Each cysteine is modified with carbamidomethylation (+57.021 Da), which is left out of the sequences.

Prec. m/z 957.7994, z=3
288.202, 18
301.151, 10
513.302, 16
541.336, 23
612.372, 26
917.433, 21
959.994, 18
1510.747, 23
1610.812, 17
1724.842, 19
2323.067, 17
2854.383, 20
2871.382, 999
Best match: TLGLYGKDQQEAALVDMVNDGVEDLR and a sodium ion in place of a proton (+21.982 Da), position not fixed by the fragments
Confidence in the match: low
Other contenders: none
Peak identities: 2871.382 = prec; 1510.747 = b14; 917.433 = y8; 1724.842 = b16; 288.202 = y2; 2323.067 = b22-NH3

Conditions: Derived from Homo sapiens. Experimental condition: strain: Caco-2; material: cells. Proteins were cut into peptides with trypsin. Data acquired on Q Exactive. Fragments with a clear isotope pattern were recalculated as singly charged ions.